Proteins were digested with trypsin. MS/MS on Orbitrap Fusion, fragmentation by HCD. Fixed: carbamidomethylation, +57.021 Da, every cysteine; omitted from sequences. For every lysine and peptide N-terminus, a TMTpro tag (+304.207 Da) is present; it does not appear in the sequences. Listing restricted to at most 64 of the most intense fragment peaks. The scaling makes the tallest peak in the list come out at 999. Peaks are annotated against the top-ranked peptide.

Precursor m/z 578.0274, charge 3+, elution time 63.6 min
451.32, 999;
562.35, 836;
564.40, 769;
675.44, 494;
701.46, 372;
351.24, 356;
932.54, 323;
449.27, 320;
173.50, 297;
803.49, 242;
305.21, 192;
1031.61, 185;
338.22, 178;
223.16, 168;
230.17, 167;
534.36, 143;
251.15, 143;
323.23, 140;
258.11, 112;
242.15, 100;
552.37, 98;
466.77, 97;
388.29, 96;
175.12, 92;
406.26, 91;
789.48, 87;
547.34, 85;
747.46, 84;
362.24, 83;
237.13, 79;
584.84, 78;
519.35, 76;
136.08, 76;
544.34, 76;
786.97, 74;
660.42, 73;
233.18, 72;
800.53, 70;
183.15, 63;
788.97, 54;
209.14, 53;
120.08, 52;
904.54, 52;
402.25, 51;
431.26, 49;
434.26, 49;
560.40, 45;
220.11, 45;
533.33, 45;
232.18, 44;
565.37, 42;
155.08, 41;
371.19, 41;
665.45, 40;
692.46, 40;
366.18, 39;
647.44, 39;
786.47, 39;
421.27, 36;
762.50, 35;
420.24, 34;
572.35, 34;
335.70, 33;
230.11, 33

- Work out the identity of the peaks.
  451.32 y1
562.35 b3
564.40 y2
675.44 b4
701.46 y3
351.24 y3^2
932.54 b6
449.27 b2
803.49 b5
305.21 cleaved tag
1031.61 b7
223.16 internal HL-CO
534.36 a3
251.15 internal HL
258.11 internal QE
242.15 internal LQ
362.24 b1
237.13 internal VH
584.84 b8^2
544.34 b3-H2O
800.53 y4
209.14 internal VH-CO
904.54 a6
431.26 b2-H2O
371.19 internal LQE
366.18 internal EVH
647.44 a4
786.47 b5-NH3
421.27 a2
572.35 prec-NH3^3
230.11 internal QE-CO

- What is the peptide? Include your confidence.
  {"GSILQEVHLK": 0.99}

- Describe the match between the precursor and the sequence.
  The calculated value is m/z 578.0253, and the resulting error is +3.7 ppm.

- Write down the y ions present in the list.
  y1, y2, y3 and y4.

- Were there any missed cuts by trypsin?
  No.

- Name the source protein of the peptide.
  WD repeat domain 11 (Wdr11, A0A8I6ACB1), residues 444 to 453; number of other genes with the same peptide: 1.